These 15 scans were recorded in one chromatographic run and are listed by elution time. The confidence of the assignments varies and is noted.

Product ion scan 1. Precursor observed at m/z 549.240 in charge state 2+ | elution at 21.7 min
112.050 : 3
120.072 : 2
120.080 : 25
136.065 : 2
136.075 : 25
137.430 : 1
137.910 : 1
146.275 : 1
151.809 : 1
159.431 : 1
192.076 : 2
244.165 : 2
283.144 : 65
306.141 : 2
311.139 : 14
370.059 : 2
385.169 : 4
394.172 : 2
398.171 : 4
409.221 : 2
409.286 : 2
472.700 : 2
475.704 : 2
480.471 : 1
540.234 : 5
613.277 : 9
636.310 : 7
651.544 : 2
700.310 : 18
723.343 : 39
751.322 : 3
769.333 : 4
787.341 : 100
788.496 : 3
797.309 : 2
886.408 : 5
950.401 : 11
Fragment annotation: y7 (787.341), a2 (283.144), y7-CH4SO (723.343), Imm-F (120.080), Imm-Y (136.075), y6 (700.310), b2 (311.139), y8 (950.401), y5 (613.277), y6-CH4SO (636.310), precursor-H2O^2 (540.234), y8-CH4SO (886.408), b3 (398.171), y7-H2O (769.333), y7-H2O^2 (385.169), y3 (409.221), y8^2 (475.704), y7^2 (394.172)
Possible identities:
#1 FYSSGM(+15.99)YAR (very high)
Calculated mass: 1096.4648 Da | Bond coverage: 5 of 8 | Precursor neutral mass: 1096.465 Da

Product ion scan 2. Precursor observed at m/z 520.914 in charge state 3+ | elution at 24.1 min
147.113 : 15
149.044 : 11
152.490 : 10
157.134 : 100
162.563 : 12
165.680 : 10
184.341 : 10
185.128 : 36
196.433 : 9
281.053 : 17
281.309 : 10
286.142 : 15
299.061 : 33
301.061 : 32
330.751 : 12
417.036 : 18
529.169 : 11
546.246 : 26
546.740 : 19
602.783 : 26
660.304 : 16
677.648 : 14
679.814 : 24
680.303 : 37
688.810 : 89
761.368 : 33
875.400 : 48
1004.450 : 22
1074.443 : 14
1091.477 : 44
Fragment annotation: a2 (157.134), y13^2 (688.810), y8 (875.400), y10 (1091.477), y13-NH3^2 (680.303), b2 (185.128), y7 (761.368), y10^2 (546.246), y11^2 (602.783), y13-H2O^2 (679.814), y9 (1004.450), y12^2 (660.304), int LGD (286.142), y1 (147.113), y10-NH3 (1074.443)
Possible identities:
#1 ALGDLSENGDYHAAK (very high)
Calculated mass: 1559.7216 Da | Bond coverage: 8 of 14 | Precursor neutral mass: 1559.720 Da

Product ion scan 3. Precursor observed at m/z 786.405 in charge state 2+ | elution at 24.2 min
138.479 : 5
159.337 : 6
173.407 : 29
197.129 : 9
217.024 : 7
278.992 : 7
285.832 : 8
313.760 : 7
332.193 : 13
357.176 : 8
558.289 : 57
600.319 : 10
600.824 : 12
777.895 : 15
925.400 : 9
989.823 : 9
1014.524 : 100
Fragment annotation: b10 (1014.524), y6 (558.289), precursor-NH3^2 (777.895), y4 (332.193)
Possible identities:
#1 RASSVELGVDPEGGAK (low)
Precursor neutral mass: 1570.795 Da

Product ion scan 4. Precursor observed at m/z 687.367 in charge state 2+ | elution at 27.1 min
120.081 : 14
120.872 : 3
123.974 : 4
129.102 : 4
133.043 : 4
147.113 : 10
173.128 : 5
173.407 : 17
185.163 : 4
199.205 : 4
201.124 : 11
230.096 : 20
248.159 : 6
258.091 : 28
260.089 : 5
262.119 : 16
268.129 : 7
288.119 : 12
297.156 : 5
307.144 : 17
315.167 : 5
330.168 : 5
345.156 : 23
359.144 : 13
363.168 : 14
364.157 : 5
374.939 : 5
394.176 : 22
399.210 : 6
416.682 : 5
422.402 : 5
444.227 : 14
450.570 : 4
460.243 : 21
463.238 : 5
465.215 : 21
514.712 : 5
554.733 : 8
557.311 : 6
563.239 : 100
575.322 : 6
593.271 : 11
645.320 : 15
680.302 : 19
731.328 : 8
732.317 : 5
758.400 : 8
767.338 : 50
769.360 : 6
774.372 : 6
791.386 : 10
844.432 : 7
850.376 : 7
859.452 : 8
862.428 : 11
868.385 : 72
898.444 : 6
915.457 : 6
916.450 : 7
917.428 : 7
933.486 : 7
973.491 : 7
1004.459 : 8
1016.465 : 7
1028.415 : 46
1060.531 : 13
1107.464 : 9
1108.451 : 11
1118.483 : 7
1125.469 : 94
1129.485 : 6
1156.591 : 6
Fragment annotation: y4 (460.243), y6 (645.320), y10 (1060.531), b2 (201.124), y1 (147.113), y8 (859.452), y7 (758.400), y9 (973.491), y2 (248.159), y11-NH3 (1156.591), a2 (173.128), y1-H2O (129.102)
Possible identities:
#1 LSLSNTIGQPDTK (high)
Calculated mass: 1372.7198 Da | Bond coverage: 9 of 12 | Precursor neutral mass: 1372.719 Da

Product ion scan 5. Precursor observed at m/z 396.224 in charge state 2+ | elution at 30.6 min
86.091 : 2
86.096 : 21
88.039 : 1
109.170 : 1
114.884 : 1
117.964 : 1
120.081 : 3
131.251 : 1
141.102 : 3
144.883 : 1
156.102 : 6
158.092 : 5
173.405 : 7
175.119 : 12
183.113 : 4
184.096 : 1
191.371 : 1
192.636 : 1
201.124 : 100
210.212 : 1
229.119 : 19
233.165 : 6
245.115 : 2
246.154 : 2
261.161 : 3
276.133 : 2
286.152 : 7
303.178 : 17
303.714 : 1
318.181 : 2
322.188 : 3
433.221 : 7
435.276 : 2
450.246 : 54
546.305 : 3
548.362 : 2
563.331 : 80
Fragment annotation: a2 (201.124), y5 (563.331), y4 (450.246), Imm-L/I (86.096), b2 (229.119), y3 (303.178), y1 (175.119), y3-NH3 (286.152), y4-NH3 (433.221), int LF-CO (233.165), y1-NH3 (158.092), Imm-F (120.081), int LF (261.161), y5-NH3 (546.305), int LFG (318.181), y2 (246.154), int FGA (276.133), a1 (88.039)
Possible identities:
#1 DILFGAR (very high)
Calculated mass: 790.4337 Da | Bond coverage: 5 of 6 | Precursor neutral mass: 790.433 Da

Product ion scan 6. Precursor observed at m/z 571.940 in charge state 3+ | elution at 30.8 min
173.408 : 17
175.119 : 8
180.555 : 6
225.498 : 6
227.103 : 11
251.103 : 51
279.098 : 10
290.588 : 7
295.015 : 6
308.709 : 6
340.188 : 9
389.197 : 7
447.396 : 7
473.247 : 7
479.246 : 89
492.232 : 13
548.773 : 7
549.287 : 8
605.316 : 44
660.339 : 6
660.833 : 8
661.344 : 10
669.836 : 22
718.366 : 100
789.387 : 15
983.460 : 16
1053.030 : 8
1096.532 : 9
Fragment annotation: y12^2 (718.366), y12^3 (479.246), a2 (251.103), y10^2 (605.316), y11^2 (669.836), y8 (983.460), y6 (789.387), y8^2 (492.232), int PE (227.103), b2 (279.098), y9 (1096.532), int PEL (340.188), y11-H2O^2 (660.833), y1 (175.119), y9^2 (548.773), y5 (660.339)
Possible identities:
#1 DYPELLGHEQEVER (very high)
Calculated mass: 1712.8006 Da | Bond coverage: 8 of 13 | Precursor neutral mass: 1712.798 Da

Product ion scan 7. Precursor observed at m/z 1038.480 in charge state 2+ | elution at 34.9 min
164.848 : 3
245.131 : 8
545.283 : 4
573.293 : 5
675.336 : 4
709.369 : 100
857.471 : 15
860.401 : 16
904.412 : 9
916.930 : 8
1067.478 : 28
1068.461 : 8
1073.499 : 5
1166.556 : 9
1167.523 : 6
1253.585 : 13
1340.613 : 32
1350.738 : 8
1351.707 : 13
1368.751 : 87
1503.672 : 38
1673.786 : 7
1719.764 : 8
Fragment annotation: y13 (1503.672), y12 (1340.613), y9 (1067.478), y11 (1253.585), y8 (904.412), y10 (1166.556), y15 (1673.786), b6 (573.293), y6 (675.336)
Possible identities:
#1 SDLSGLYSSVYNDEQGVSR (high)
Calculated mass: 2074.9443 Da | Bond coverage: 8 of 18 | Precursor neutral mass: 2074.945 Da

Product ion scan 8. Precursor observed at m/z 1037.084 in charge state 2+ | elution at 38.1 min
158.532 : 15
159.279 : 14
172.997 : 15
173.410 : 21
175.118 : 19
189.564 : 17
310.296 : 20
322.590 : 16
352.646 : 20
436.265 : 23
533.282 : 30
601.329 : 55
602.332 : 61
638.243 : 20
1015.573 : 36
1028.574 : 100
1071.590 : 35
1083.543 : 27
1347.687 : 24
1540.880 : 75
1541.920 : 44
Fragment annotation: precursor-NH3^2 (1028.574), y13 (1540.880), b9 (1071.590), b4 (533.282), y1 (175.118)
Possible identities:
#1 NYVRPVTLQPQYNLLVR (low)
Precursor neutral mass: 2072.153 Da

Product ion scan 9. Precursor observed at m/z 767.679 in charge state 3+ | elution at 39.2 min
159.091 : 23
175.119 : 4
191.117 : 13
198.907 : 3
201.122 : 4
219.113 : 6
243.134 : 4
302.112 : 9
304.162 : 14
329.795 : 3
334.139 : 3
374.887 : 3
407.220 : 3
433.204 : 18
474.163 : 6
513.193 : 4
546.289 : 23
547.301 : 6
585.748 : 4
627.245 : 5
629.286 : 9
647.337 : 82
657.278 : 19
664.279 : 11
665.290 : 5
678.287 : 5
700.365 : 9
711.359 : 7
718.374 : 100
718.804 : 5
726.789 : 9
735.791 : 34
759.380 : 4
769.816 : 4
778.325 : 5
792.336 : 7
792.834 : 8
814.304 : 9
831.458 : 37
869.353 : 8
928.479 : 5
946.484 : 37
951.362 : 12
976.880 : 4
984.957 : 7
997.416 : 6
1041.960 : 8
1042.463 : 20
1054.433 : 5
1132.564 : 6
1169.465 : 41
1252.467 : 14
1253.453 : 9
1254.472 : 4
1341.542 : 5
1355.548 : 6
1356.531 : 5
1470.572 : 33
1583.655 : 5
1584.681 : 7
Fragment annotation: y6 (718.374), y5 (647.337), b10 (1169.465), y7 (831.458), y8 (946.484), b12^2 (735.791), b12 (1470.572), Imm-W (159.091), y4 (546.289), y17^2 13C (1042.463), b5 (657.278), y3 (433.204), y2 (304.162), a2 (191.117), a5 (629.286), int DW (302.112), b12-H2O^2 (726.789), y6-H2O (700.365), y17^2 (1041.960), b13^2 13C (792.834), b7 (869.353), b13^2 (792.336), b11 (1355.548), y9 (1132.564), b8 (997.416), b2 (219.113), int GDWD (474.163), y8-H2O (928.479), b9 (1054.433), b13 (1583.655), int LE (243.134), y1 (175.119), int PDQGD (513.193), b3 (334.139)
Possible identities:
#1 AFDWHPDQGDWDLATLEER (very high)
Calculated mass: 2300.0134 Da | Bond coverage: 15 of 18 | Precursor neutral mass: 2300.015 Da

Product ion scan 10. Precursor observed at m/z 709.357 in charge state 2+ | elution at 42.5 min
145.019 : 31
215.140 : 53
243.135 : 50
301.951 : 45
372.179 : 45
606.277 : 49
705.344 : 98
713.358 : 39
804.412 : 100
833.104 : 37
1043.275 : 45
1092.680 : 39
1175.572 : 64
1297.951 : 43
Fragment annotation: y8 (804.412), y7 (705.344), y11 (1175.572), a2 (215.140), b2 (243.135), y6 (606.277), b3 (372.179), b6 (713.358)
Possible identities:
#1 IEEELVVTDDGAK (high)
Calculated mass: 1416.6984 Da | Bond coverage: 5 of 12 | Precursor neutral mass: 1416.699 Da

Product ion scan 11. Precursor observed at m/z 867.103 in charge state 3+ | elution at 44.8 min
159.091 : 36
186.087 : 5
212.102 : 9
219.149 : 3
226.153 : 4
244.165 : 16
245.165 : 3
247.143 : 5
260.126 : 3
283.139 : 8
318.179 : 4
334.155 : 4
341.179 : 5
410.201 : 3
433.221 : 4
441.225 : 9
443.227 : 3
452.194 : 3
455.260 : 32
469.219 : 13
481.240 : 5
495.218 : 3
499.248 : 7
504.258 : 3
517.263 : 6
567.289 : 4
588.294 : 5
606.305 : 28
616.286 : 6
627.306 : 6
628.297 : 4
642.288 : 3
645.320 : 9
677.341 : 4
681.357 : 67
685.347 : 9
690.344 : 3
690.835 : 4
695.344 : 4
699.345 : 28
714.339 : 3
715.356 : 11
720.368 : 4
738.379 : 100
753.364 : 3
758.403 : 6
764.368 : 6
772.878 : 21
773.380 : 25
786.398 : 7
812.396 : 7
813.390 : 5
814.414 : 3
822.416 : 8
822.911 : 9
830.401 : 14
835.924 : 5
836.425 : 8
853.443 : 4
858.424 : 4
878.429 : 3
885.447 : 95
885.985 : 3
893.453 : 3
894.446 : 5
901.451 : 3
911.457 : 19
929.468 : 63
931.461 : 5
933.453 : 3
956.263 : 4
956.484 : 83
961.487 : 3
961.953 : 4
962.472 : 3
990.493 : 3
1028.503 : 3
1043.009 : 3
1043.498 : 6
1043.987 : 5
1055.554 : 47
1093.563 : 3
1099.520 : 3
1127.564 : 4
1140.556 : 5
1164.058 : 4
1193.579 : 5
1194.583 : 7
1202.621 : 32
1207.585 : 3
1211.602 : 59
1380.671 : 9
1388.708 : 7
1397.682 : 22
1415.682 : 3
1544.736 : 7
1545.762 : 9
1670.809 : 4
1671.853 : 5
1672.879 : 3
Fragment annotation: y7 (738.379), y8 (885.447), y9 (956.484), y6 (681.357), b10 (929.468), b13 (1211.602), y10 (1055.554), Imm-W (159.091), y4 (455.260), y11 (1202.621), b14 (1397.682), b10-H2O (911.457), y2 (244.165), b9 (830.401), int PNAW (469.219), int PNAWFV (715.356), int PN (212.102), b7 (645.320), int PNA (283.139), y15^2 13C (836.425), y12 (1388.708), b9-H2O (812.396), b13-NH3 (1194.583), b6-H2O (499.248), int PNAWF (616.286), b7-H2O (627.306), b6 (517.263), int FV (247.143), int QG (186.087), y15^2 (835.924), y6^2 (341.179), b12 (1140.556), int WFV (433.221), b7-NH3 (628.297), y7-H2O (720.368), int WF (334.155), y2-H2O (226.153), int FVA (318.179), int AWFV (504.258), y23^3 (814.414), y8^2 (443.227), b3 (260.126), int FV-CO (219.149)
Possible identities:
#1 TGTASVQGQVPNAWFVAFGPEPNPK (very high)
Calculated mass: 2598.2867 Da | Bond coverage: 16 of 24 | Precursor neutral mass: 2598.287 Da

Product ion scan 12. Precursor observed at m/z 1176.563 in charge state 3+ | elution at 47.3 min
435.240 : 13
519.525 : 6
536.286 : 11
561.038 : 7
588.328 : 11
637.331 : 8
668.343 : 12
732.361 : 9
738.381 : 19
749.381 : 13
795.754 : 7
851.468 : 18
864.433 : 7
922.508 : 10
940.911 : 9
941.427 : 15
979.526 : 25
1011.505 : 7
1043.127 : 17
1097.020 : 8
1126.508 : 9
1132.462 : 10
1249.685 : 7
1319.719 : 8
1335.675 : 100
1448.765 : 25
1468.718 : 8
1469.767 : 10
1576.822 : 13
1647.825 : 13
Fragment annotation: y12 (1335.675), y9 (979.526), y13 (1448.765), y6 (738.381), y7 (851.468), y3 (435.240), b7 (749.381), y14 (1576.822), y12^2 (668.343), y4 (536.286), y11^2 (588.328), y8 (922.508), b10 (1126.508), b7-NH3 (732.361), y5 (637.331)
Possible identities:
#1 ISTFSNVDFDSYFSGNVAQIC(+57.02)PVGALTTTPYR (high)
Calculated mass: 3526.6715 Da | Bond coverage: 13 of 31 | Precursor neutral mass: 3526.667 Da

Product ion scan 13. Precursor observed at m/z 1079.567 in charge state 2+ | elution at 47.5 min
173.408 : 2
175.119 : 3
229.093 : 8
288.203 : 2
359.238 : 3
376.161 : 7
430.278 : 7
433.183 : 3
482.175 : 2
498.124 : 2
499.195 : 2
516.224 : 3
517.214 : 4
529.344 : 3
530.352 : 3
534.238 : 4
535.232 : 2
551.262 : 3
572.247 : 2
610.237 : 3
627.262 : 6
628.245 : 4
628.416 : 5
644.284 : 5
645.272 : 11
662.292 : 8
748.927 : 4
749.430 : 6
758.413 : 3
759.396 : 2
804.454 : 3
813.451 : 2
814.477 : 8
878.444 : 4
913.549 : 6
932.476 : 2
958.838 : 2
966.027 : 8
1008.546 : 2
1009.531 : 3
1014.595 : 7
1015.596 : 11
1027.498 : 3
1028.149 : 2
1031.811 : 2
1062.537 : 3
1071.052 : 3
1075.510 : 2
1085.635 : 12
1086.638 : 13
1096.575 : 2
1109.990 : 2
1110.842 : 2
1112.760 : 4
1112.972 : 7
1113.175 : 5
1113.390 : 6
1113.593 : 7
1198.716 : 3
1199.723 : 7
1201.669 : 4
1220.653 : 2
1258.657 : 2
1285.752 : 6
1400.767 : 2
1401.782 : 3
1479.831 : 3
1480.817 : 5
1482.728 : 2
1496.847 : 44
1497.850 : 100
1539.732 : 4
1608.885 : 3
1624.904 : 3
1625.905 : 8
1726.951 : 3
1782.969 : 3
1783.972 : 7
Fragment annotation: y15 (1496.847), y11 13C (1086.638), y11 (1085.635), b6-NH3 (645.272), y8 (814.477), b2 (229.093), b6 (662.292), b3 (376.161), y10 (1014.595), y4 (430.278), y15^2 13C (749.430), y9 (913.549), y13 (1285.752), y6 (628.416), b6-H2O (644.284), b5 (534.238), y15^2 (748.927), b4 (433.183), precursor-NH3^2 (1071.052), y18 (1782.969), y12 (1198.716), b5-H2O (516.224), y16-NH3^2 (804.454), y3 (359.238), y16 (1624.904), y5 (529.344), y1 (175.119), y15-NH3 (1479.831), y2 (288.203)
Possible identities:
#1 NNFGTQPNSLATVADVVAALR (very high)
Calculated mass: 2157.1178 Da | Bond coverage: 17 of 20 | Precursor neutral mass: 2157.119 Da

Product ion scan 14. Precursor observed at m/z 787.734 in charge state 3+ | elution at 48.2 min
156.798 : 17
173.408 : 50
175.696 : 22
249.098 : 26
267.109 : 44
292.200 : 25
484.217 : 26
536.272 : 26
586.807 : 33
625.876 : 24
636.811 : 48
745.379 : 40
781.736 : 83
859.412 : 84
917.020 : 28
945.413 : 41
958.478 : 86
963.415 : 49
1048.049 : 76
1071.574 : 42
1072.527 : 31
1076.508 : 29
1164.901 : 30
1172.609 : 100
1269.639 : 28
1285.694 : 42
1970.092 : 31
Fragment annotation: y10 (1172.609), y8 (958.478), y7 (859.412), precursor-H2O^3 (781.736), y18^2 (1048.049), b8 (963.415), b2 (267.109), y11 (1285.694), b8-H2O (945.413), y10^2 (586.807), b18^2 (1072.527), b9 (1076.508), b2-H2O (249.098)
Possible identities:
#1 EHFDYLASLLTLVNQFHDAK (high)
Calculated mass: 2360.1801 Da | Bond coverage: 7 of 19 | Precursor neutral mass: 2360.180 Da

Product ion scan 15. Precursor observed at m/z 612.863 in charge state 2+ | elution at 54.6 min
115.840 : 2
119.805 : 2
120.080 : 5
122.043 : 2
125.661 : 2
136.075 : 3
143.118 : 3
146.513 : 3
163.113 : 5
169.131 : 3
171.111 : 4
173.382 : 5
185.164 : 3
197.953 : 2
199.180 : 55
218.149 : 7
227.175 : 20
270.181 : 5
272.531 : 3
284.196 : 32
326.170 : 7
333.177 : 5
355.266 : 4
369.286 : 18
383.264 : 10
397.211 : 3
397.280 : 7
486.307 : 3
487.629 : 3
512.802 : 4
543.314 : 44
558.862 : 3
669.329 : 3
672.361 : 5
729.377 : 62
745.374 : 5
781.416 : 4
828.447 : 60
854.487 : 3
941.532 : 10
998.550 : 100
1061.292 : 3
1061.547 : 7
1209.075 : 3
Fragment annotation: y10 (998.550), y7 (729.377), y8 (828.447), a2 (199.180), y5 (543.314), b3 (284.196), b2 (227.175), a4 (369.286), y9 (941.532), int IGLV (383.264), b4 (397.280), int PLD (326.170), y2 (218.149), y6 (672.361), y3 (333.177), int GLV (270.181), int IG (171.111), int IG-CO (143.118)
Possible identities:
#1 LIGLVGEPLDAK (very high)
Calculated mass: 1223.7125 Da | Bond coverage: 8 of 11 | Precursor neutral mass: 1223.711 Da

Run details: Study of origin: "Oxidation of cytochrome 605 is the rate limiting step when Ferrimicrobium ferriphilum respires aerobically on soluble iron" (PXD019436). The analysed material came from Ferrimicrobium acidiphilum DSM 19497. Cells lysed in 1% SDS with sonication, reduced with TCEP, alkylated with iodoacetamide, chloroform-methanol precipitated, trypsin digested, SepPak cleaned, basic reverse phase fractionated into 12 fractions; nano C18 LC on Orbitrap Fusion, DDA HCD. Sample conditions: strain: DSM 19497; material: cells. The digesting enzyme was trypsin. Tandem mass spectra were obtained on Orbitrap Fusion by means of HCD fragmentation.